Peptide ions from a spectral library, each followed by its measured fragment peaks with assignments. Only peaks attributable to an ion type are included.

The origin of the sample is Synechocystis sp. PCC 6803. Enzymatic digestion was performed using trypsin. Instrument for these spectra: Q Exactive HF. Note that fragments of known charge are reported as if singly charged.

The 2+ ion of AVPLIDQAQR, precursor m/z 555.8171
{143.1177, 0.352} = a2
{171.1127, 0.074} = b2
{175.1188, 0.087} = y1
{303.1772, 0.039} = y2
{324.2279, 0.050} = internal-PLI
{374.2140, 0.037} = y3
{439.2557, 0.047} = internal-PLID
{502.2732, 0.234} = y4
{617.2992, 0.504} = y5
{730.3832, 1.000} = y6
{843.4672, 0.266} = y7
{940.5198, 0.720} = y8
Assignment confidence: 99%

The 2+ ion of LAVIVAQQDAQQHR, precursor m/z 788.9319
{175.1188, 0.204} = y1
{185.1283, 0.358} = b2
{284.1963, 1.000} = b3
{369.2856, 0.193} = a4
{383.2654, 0.201} = internal-AVIV
{397.2804, 0.332} = b4
{639.3306, 0.166} = y5
{754.3584, 0.080} = y6
{882.4155, 0.187} = y7
{1010.4733, 0.389} = y8
{1081.5125, 0.734} = y9
{1180.5804, 0.525} = y10
Assignment confidence: 99%

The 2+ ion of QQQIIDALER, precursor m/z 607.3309
{101.0713, 0.210} = a1
{175.1188, 0.264} = y1
{199.1803, 0.521} = internal-II-CO
{214.1547, 0.039} = internal-QI-CO
{227.1751, 0.291} = internal-II
{239.1136, 0.221} = b2-H2O
{240.0975, 0.413} = b2-NH3
{242.1497, 0.068} = internal-QI
{257.1244, 0.116} = b2
{287.1347, 0.042} = y2-NH3
{304.1613, 0.053} = y2
{367.1722, 0.113} = b3-H2O
{368.1559, 0.721} = b3-NH3
{385.1819, 0.041} = b3
{417.2446, 0.044} = y3
{480.2567, 0.028} = b4-H2O
{481.2395, 0.076} = b4-NH3
{488.2823, 0.433} = y4
{603.3090, 0.604} = y5
{708.3665, 0.057} = b6-H2O
{716.3932, 1.000} = y6
{829.4767, 0.425} = y7
{939.5267, 0.061} = y8-H2O
{940.5093, 0.094} = y8-NH3
{957.5347, 0.400} = y8
Assignment confidence: 99%

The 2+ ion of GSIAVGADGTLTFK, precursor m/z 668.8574
{129.1021, 0.036} = y1-H2O
{130.0863, 0.021} = y1-NH3
{143.1177, 0.110} = internal-AV-CO
{145.0606, 0.020} = b2
{147.1126, 0.048} = y1
{157.1333, 0.021} = internal-IA-CO
{171.1125, 0.100} = internal-AV
{173.1283, 0.025} = internal-SI-CO
{185.1282, 0.047} = internal-IA
{201.1232, 0.020} = internal-SI
{228.1339, 0.031} = internal-AVG
{230.1496, 0.028} = a3
{240.1338, 0.471} = b3-H2O
{258.1444, 0.351} = b3
{294.1805, 0.102} = y2
{301.1863, 0.092} = a4
{311.1707, 0.078} = b4-H2O
{329.1814, 0.449} = b4
{395.2283, 0.148} = y3
{400.2542, 0.071} = a5
{410.2391, 0.072} = b5-H2O
{428.2499, 0.029} = b5
{508.3122, 0.066} = y4
{609.3607, 0.034} = y5
{666.3813, 0.205} = y6
{781.4072, 0.124} = y7
{852.4451, 0.124} = y8
{891.4554, 0.078} = y9-H2O
{909.4664, 1.000} = y9
{1008.5340, 0.417} = y10
{1061.5587, 0.020} = y11-H2O
{1079.5717, 0.270} = y11
Assignment confidence: 99%